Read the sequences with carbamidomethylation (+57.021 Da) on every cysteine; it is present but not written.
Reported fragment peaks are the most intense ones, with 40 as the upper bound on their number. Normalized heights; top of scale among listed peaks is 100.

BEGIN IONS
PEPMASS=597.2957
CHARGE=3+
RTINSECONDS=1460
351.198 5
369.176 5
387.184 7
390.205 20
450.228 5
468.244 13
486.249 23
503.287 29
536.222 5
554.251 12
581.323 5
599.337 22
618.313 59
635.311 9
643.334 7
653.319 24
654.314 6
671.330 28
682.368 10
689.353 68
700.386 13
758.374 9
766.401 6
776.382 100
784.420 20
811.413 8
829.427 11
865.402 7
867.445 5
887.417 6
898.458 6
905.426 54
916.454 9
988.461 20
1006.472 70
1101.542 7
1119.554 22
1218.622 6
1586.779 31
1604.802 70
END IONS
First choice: ANPSTTVITESADISQR [99%]
Chemical formula: C73H124N22O30
Matched intensity: 86%
Bonds covered: 10 of 16
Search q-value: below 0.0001
From protein: NAD(P)-binding protein (PDIGIT_LOCUS2719, A0A9W4XR56)
Order taken from the database: A1-N2, P3-T6, S15-R17
Annotation:
y3	390.21
y4	503.29
y5	618.31
y6	689.35
y7	776.38
y8	905.43
y9	1006.47
y10	1119.55
y11	1218.62
y15	1604.80
b7	671.33
b8	784.42
b11	1101.54
y7-H2O	758.37
y8-H2O	887.42
y9-H2O	988.46
y15-H2O	1586.78
b6-H2O	554.25
b7-H2O	653.32
b8-H2O	766.40
b9-H2O	867.45
a7	643.33
internal PSTT	387.18
internal PSTTV	486.25
internal PSTTVI	599.34

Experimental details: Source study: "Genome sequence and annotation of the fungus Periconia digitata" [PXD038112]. Biological source: Periconia digitata. Enzymatic digestion was performed using trypsin. Which instrument? timsTOF Pro.